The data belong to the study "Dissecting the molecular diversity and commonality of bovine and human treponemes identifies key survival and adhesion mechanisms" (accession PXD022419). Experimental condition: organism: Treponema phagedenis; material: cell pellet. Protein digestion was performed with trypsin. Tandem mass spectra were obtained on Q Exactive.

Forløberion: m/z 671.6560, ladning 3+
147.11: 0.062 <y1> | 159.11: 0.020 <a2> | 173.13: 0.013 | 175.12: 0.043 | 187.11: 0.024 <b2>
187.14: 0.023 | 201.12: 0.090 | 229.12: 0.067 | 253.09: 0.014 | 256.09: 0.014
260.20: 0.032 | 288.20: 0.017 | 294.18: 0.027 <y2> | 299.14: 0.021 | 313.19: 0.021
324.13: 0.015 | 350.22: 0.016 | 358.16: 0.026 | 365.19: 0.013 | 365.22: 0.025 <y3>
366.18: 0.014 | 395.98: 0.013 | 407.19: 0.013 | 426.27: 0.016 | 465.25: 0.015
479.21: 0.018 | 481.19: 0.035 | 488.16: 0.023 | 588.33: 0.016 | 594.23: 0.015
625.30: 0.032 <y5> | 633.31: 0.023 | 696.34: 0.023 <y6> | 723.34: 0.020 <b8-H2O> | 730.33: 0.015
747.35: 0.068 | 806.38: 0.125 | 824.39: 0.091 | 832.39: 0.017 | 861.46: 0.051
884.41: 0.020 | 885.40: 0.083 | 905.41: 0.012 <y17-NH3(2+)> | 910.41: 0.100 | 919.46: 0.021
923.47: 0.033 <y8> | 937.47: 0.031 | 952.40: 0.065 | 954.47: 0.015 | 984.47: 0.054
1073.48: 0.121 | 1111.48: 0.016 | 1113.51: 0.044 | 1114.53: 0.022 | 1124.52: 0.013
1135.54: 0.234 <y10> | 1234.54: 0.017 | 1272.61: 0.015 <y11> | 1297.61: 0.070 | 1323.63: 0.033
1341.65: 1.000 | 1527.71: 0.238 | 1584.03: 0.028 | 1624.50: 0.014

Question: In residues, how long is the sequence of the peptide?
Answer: 19 residues.

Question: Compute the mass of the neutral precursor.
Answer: From (m/z − 1.00728) × 3 we get 2011.946 Da.

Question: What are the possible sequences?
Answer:
#1 VSNGQPASHPDNIAMEAFK: 0.99
Apparently also in the isolation window: VLHDGSNTLYYNEEDLK, charge 3, m/z 670.65; its peaks: 260.20 y2, 350.22 b3, 465.25 b4, 633.31 y5, 747.35 y6, 824.39 b8, 910.41 y7, 937.47 b9, 1073.48 y8